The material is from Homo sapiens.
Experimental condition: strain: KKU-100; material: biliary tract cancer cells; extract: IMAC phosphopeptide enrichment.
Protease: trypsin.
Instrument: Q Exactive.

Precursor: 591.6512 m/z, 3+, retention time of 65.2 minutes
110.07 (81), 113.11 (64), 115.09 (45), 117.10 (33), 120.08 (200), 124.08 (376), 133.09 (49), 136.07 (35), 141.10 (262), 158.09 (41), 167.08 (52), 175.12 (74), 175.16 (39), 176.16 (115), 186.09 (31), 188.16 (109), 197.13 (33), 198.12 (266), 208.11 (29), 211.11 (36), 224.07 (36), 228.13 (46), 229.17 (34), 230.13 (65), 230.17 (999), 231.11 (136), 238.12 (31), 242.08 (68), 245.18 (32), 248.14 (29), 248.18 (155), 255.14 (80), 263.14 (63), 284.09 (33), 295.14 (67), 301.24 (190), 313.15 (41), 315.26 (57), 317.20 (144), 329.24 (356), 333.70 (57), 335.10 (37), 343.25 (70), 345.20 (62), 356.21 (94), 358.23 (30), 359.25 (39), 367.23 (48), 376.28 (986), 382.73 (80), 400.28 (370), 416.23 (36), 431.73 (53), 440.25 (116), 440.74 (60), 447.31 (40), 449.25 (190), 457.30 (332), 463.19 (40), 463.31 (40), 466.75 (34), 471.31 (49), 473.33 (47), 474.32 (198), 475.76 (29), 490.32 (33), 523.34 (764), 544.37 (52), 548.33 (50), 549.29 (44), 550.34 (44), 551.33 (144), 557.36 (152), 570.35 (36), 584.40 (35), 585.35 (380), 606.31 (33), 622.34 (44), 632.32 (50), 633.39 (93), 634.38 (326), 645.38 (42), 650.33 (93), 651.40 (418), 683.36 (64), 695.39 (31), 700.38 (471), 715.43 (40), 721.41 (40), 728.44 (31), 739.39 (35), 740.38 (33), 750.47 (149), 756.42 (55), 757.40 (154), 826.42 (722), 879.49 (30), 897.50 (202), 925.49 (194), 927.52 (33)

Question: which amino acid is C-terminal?
That is lysine (K).

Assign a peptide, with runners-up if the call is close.
[+229.1629]-VAGQDGS[+79.9663]VVQFK[+229.1629]
Posterior probability: 99%

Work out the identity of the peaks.
120.08 -> Imm-F | 228.13 -> int. VQ | 230.17 -> cleaved tag | 301.24 -> a_1 | 329.24 -> b_1 | 359.25 -> y_1-17 | 376.28 -> y_1 | 400.28 -> b_2 | 457.30 -> b_3 | 523.34 -> y_2 | 557.36 -> a_4 | 585.35 -> b_4 | 633.39 -> y_3-18 | 634.38 -> y_3-17 | 651.40 -> y_3 | 683.36 -> b_5-17 | 700.38 -> b_5 | 739.39 -> b_6-18 | 740.38 -> b_6-17 | 750.47 -> y_4 | 757.40 -> b_6 | 826.42 -> b_7-98 | 925.49 -> b_8-98

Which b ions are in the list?
b1, b2, b3, b4, b5 and b6.

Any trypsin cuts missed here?
The peptide contains none.

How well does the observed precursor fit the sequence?
Compared with the calculated m/z (591.6498), the error amounts to +2.4 ppm.